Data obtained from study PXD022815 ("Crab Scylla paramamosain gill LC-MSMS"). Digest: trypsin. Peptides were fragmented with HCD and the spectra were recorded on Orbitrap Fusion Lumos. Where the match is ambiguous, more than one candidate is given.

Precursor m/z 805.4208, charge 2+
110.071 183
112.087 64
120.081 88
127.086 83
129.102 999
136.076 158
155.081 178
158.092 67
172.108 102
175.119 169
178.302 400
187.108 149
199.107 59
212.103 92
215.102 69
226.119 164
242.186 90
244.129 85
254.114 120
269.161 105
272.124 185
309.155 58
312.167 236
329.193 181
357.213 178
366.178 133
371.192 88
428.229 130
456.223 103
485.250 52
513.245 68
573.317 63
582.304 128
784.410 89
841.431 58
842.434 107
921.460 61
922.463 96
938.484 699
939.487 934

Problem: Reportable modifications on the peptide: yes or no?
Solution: No modifications to list.

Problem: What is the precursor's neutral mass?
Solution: 1608.827 Da; that is (m/z − 1.00728) times 2.

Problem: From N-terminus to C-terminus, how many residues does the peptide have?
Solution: 16 residues in total.

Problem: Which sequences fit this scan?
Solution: LKDVTDPGPGGPFPGR
Estimated confidence: high
Could also be: none in contention

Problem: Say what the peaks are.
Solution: 938.48 y10, 312.17 y3-17, 329.19 y3, 357.21 b3, 175.12 y1, 366.18 int. PGPGG, 456.22 int. PGGPF, 212.10 int. GPG, 242.19 b2, 784.41 y8, 120.08 imm. F, 158.09 y1-17, 112.09 imm. R-17, 573.32 y5, 921.46 y10-17, 841.43 y9, 309.16 int. PGPG

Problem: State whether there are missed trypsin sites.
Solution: 1 missed, following K2.